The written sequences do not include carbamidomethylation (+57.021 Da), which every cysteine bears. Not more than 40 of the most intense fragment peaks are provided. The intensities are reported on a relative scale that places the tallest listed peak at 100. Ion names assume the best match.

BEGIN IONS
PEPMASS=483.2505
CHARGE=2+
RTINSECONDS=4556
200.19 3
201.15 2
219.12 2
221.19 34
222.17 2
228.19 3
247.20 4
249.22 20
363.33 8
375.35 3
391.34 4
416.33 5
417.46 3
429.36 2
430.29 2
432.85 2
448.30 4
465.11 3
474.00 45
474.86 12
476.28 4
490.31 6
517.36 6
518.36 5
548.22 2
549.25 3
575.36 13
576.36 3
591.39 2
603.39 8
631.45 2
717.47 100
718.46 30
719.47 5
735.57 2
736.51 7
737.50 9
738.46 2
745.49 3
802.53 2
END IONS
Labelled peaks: y3 375.35 | y4 490.31 | y5 603.39 | y6 717.47 | y7²⁺ 432.85 | b2 249.22 | b3 363.33 | b4 476.28 | b5 591.39 | b7-NH3 802.53 | a2 221.19 | a4 448.30 | prec-H2O²⁺ 474.00 | y6+i 718.46
Matches:
  TFNIDLDK [near certain, 99%]
Mods: none
Theoretical neutral mass: 964.4866 Da
Mass error: -0.1 ppm
Intensity explained: 71%
Observed mass: 964.486 Da
Order not shown by the fragments: L6-K8

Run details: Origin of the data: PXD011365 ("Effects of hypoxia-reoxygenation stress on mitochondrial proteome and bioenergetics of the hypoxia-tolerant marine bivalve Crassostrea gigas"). Species of origin: Magallana gigas. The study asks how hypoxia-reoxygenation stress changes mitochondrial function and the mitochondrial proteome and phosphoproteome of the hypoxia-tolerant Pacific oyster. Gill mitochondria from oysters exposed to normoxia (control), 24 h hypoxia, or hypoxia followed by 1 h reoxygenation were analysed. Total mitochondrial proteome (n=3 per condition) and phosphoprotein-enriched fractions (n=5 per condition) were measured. Digestion: trypsin. Acquired with CID fragmentation. MS2 resolution: low (0.5 m/z tolerance).